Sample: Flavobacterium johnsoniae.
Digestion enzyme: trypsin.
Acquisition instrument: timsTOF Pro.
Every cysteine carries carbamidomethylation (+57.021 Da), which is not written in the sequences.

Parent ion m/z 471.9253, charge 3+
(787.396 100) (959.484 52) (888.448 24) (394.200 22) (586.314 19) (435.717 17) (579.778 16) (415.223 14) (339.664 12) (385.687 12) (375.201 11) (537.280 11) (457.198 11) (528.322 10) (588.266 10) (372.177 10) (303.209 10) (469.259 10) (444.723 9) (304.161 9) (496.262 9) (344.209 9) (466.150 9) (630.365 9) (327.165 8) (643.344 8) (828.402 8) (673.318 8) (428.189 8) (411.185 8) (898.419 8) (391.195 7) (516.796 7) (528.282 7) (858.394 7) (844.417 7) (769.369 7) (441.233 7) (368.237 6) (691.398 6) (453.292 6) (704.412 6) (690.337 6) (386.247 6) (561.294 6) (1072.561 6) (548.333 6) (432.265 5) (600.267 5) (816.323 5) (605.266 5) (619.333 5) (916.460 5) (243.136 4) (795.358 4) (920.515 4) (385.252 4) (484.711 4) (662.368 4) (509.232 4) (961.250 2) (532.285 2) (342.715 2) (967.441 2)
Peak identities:
243.136,b2+
303.209,y2+
385.687,y6-NH3++
394.200,y6++
415.223,y3-NH3+
435.717,y7-H2O++
444.723,y7++
528.282,y9-NH3++
561.294,y4+
586.314,y10++
673.318,y5-NH3+
690.337,y5+
769.369,y6-H2O+
787.396,y6+
888.448,y7+
959.484,y8+
1072.561,y9+
Best hit: IEVLATPEEERK (0.99)
Elemental formula: C61H104N16O22; Calculated monoisotopic mass: 1412.7511 Da; Explained intensity: 50%; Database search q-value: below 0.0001; Species: Flavobacterium johnsoniae; Order taken from the database: I1-E2, R11-K12